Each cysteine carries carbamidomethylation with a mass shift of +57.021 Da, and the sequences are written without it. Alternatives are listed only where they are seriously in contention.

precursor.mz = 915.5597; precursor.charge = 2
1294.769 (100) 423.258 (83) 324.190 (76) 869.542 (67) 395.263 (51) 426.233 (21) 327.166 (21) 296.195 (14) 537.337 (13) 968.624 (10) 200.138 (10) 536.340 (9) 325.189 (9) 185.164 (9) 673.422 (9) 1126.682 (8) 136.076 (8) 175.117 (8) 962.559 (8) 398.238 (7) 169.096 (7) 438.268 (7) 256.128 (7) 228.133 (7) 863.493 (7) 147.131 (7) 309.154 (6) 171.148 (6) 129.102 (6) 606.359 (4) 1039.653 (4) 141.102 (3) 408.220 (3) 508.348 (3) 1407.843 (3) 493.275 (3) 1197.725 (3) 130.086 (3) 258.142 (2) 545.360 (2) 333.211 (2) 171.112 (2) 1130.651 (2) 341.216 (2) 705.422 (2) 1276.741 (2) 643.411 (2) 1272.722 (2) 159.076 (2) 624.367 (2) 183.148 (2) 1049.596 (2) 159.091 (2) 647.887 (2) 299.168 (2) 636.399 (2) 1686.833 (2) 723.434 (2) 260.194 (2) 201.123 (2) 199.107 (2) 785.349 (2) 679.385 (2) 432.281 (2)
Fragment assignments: 333.211 [y3], 432.281 [y4], 545.360 [y5], 673.422 [y7], 869.542 [y9], 968.624 [y10], 1039.653 [y11], 1126.682 [y12], 1197.725 [y13], 1294.769 [y14], 647.887 [y14²⁺], 1407.843 [y15], 324.190 [b3], 423.258 [b4], 536.340 [b5], 129.102 [y1-H2O], 130.086 [y1-NH3], 1276.741 [y14-H2O], 296.195 [a3], 395.263 [a4], 508.348 [a5], 141.102 [PA-CO internal], 159.076 [AS internal], 169.096 [PA internal], 171.112 [AV internal], 228.133 [VGA internal], 256.128 [PAS internal], 258.142 [SAV internal], 327.166 [PASA internal], 341.216 [VGAL internal], 426.233 [PASAV internal], 438.268 [PVGAL internal], 537.337 [PVGALV internal]
Candidate: (-17.03)-QLVVIPASAVPVGALVSVK - near certain, 99%
Modifications: cyclisation to pyroglutamate on the N-terminus
Monoisotopic mass: 1829.1026 Da
Cleavages seen: 12 of 18
Order not shown by the fragments: Q1-V3, P11-V12, G13-A14, S17-K19

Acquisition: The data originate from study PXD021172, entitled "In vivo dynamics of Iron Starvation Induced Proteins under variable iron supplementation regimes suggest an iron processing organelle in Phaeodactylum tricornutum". Species: Phaeodactylum tricornutum. Cells grown in Mf medium, then 3 days iron-deficient ± 1 µM Ga(III)-DFCH; sonication with digitonin, acetone precipitation, trypsin digestion, ZipTip desalting; nanoLC C18 50 cm, 2 h gradient, Q Exactive Plus, HCD Top20 DDA. Conditions of this sample: material: cells. Proteins were subjected to digestion with trypsin. The mass spectrometer was Q Exactive Plus.